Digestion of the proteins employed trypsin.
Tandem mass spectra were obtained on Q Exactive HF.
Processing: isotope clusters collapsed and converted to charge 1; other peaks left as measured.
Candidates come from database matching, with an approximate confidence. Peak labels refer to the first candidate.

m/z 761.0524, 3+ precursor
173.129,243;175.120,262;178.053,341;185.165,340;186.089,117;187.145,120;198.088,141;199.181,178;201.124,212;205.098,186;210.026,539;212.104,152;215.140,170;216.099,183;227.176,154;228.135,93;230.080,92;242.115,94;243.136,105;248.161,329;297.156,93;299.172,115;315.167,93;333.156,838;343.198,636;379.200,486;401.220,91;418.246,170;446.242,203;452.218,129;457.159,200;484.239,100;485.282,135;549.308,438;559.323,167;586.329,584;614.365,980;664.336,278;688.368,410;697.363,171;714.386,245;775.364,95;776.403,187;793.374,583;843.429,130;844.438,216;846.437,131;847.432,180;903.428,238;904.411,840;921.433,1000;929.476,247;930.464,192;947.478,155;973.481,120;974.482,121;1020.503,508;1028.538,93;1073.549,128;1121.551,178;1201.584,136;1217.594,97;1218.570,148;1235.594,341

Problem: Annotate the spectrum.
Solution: {"921.433": "y8", "904.411": "y8-NH3", "333.156": "b3", "793.374": "y7", "1020.503": "y9", "379.200": "y3", "549.308": "y5", "688.368": "b6", "1235.594": "y11", "248.161": "y2", "664.336": "y6", "929.476": "b9-H2O", "173.129": "internal-TV-CO", "903.428": "y8-H2O", "201.124": "internal-TV", "446.242": "b4", "930.464": "b9-NH3", "205.098": "b2", "216.099": "internal-NT", "1121.551": "y10", "199.181": "internal-IL-CO", "418.246": "a4", "215.140": "internal-LE-CO", "559.323": "b5", "947.478": "b9", "227.176": "internal-IL", "1218.570": "y11-NH3", "198.088": "internal-NT-H2O", "846.437": "b8", "452.218": "y8-H2O 2+", "186.089": "internal-GQ", "299.172": "internal-GQI", "243.136": "internal-LE", "1217.594": "y11-H2O", "775.364": "y7-H2O", "1028.538": "b10-H2O", "315.167": "internal-TVN", "297.156": "internal-TVN-H2O", "228.135": "internal-VQ"}

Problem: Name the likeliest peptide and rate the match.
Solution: FGQILESATVNTVQEDGIMTK
How sure: 0.99

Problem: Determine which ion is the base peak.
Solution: What appears at m/z 921.433 is y8, namely the last 8 residues (QEDGIMTK), charge 1+.

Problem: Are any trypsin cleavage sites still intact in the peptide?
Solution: No, none.

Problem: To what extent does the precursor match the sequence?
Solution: theoretical_mz=761.0509; error=+2.0 ppm.

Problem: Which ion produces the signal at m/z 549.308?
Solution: The m/z 549.308 peak is y5, meaning the last 5 residues (GIMTK), charge 1+.